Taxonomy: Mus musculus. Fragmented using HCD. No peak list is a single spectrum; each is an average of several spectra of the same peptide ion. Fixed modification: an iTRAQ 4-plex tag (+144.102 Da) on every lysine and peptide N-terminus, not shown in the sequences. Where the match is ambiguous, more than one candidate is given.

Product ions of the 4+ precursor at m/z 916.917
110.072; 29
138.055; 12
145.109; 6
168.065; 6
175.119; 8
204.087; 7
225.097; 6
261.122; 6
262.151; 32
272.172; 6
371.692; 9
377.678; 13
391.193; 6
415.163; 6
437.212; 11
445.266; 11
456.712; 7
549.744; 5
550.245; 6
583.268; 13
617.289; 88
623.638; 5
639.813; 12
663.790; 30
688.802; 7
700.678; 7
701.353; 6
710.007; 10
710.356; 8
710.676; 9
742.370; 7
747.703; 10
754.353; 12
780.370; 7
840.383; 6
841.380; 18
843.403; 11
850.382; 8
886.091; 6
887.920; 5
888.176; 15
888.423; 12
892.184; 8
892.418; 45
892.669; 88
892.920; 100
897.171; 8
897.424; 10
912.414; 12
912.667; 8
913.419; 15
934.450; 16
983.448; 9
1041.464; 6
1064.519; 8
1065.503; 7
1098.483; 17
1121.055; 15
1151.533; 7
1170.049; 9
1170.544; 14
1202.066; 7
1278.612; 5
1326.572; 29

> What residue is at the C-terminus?
R = arginine.

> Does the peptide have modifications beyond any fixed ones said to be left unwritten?
Yes. Present: phosphorylation on S6.

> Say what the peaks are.
imm H at 110.072 | tag ion at 145.109 | y1 at 175.119 | internal SH at 225.097 | internal PY at 261.122 | y2 at 262.151 | b6-H3PO4²⁺ at 371.692 | y6²⁺ at 377.678 | y3 at 391.193 | internal PMGE at 415.163 | b7-H3PO4²⁺ at 437.212 | b3 at 445.266 | y8²⁺ at 456.712 | y10²⁺ at 549.744 | y10²⁺+i at 550.245 | b9-H3PO4²⁺ at 583.268 | y5 at 617.289 | y12²⁺ at 663.790 | y17³⁺ at 700.678 | b6-H3PO4 at 742.370 | y6 at 754.353 | b18³⁺ at 780.370 | y7 at 841.380 | y15²⁺ at 850.382 | precursor-H3PO4⁴⁺ at 892.418 | precursor-H3PO4⁴⁺+i at 892.669 | precursor-H3PO4⁴⁺+2i at 892.920 | y8 at 912.414 | precursor-NH3⁴⁺ at 912.667 | b15-H3PO4²⁺ at 934.450 | b15²⁺ at 983.448 | y9 at 1041.464 | b17-H3PO4²⁺ at 1064.519 | y10 at 1098.483 | b18-H3PO4²⁺ at 1121.055 | b18²⁺ at 1170.049 | b18²⁺+i at 1170.544 | y12 at 1326.572

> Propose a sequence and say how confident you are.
{"GSRPMS[Phospho]MYETGSGQKPYLPMGEASHPEESR": 0.85, "GS[Phospho]RPMSMYETGSGQKPYLPMGEASHPEESR": 0.10}

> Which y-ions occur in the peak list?
y1, y2, y3, y5, y6, y7, y8, y9, y10, y12, y15 and y17.